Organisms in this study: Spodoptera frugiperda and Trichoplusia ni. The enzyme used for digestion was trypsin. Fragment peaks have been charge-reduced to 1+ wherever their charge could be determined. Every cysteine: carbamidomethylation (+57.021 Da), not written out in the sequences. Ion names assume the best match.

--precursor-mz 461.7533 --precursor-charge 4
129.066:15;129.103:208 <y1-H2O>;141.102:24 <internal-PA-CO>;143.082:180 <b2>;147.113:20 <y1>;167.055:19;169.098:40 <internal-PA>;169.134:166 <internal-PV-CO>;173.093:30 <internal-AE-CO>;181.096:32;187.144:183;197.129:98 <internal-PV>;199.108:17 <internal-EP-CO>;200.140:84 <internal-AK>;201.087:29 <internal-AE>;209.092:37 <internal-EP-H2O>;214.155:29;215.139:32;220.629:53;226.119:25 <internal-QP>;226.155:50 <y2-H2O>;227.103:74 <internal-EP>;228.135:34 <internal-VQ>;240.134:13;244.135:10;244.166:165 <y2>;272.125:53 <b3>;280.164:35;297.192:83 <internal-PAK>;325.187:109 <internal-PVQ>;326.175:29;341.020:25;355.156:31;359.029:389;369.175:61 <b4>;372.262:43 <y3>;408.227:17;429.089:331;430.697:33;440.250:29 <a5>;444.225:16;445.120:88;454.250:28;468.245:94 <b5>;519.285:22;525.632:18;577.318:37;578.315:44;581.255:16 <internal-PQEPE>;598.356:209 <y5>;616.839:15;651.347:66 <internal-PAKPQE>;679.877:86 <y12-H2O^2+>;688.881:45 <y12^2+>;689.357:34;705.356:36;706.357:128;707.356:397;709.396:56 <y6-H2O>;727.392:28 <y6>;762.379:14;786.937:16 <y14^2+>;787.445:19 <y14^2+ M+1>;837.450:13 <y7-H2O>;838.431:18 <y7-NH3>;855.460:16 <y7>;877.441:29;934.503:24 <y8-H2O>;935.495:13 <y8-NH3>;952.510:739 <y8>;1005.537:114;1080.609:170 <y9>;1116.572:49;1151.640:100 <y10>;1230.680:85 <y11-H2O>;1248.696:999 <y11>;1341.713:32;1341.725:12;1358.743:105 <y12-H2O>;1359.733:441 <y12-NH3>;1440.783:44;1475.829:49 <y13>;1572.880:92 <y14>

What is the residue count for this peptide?
It has 17 residues.

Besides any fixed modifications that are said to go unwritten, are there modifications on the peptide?
Nope.

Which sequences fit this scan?
AAEPVQPAKPQEPEKPK, near certain, 99%

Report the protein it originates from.
Zinc finger protein on ecdysone puffs isoform X1 (LOC113494806, A0A7E5VLA1, Trichoplusia ni), residues 600 to 616.